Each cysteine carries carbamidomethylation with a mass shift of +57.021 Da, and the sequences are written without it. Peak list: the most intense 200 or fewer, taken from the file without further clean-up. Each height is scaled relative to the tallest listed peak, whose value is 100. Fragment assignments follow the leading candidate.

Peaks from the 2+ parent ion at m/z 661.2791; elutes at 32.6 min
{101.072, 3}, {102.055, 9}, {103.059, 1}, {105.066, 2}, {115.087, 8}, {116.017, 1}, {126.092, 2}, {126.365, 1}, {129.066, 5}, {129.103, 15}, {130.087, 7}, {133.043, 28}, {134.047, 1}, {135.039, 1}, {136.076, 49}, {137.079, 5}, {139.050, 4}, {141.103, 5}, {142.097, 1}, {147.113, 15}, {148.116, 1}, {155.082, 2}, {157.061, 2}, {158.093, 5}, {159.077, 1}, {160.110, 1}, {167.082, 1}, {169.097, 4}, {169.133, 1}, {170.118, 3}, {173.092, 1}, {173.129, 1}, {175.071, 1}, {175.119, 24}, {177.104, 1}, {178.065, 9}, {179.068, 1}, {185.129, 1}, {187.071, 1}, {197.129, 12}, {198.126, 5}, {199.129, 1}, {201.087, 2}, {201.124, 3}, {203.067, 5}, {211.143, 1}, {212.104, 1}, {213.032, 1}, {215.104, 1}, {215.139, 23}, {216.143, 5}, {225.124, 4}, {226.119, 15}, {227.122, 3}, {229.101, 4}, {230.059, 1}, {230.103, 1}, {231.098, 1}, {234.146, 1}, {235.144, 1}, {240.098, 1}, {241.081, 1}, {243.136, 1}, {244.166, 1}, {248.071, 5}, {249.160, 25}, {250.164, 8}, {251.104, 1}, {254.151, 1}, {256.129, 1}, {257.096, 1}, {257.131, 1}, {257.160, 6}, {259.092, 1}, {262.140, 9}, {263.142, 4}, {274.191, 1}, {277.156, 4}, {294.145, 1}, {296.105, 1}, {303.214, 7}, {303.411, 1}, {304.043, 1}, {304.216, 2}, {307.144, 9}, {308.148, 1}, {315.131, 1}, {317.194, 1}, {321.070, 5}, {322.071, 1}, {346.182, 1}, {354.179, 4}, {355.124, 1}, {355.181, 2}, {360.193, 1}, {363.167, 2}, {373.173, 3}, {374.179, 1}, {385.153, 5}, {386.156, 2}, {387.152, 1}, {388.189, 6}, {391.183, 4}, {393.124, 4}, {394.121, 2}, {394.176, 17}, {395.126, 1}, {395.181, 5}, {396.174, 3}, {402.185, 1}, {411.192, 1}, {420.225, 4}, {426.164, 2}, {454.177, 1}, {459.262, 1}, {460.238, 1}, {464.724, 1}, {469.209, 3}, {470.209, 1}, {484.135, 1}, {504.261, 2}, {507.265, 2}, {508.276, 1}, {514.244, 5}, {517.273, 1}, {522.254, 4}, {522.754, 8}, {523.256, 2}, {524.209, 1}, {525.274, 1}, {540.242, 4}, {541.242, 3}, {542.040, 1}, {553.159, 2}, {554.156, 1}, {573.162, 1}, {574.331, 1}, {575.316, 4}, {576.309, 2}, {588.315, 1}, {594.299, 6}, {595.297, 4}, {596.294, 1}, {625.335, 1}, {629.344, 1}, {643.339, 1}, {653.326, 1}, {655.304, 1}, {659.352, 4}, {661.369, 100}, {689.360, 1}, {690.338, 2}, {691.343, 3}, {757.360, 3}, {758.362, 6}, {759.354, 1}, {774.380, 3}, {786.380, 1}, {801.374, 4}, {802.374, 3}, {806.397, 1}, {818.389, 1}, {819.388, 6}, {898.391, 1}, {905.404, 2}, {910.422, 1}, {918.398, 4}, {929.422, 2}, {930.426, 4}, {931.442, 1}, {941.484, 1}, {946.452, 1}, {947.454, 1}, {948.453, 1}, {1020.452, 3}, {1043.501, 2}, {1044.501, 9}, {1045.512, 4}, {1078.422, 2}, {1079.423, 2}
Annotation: y1 175.119; imm E 102.055; y1-NH3 158.093; b2 203.067; y7 659.352; y8 774.380; y10 1020.452; y8-NH3 757.360; y9 905.404; y6 588.315; y5 517.273; imm E iso1 103.059; y3 317.194; a2 175.071
Best hit: SDVDMDAAAEAAR (confidence 0.90)
Calculated monoisotopic mass: 1320.5616 Da | Share of listed intensity explained: 8% | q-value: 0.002 | Source protein: Rho guanine nucleotide exchange factor 11 (ARHGEF11, A0ABI7YB19) | Location: 677-689 | Neutral mass: 1320.544 Da | Order not fixed by the main ion series: S1-D2, A9-E10
Another precursor seems to contribute: YIPQQDALEDK, 2+, precursor 660.33. Ions: y1 147.113; y2 262.140; b2 277.156; y3 391.183; y6 690.338; y7 818.389; y8 946.452; y9 1043.501

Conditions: The sample comes from Felis catus. Sample details: material: brain tissue; health: healthy. Enzyme: trypsin. Mass spectrometer: Q Exactive HF. Fragmentation method: HCD.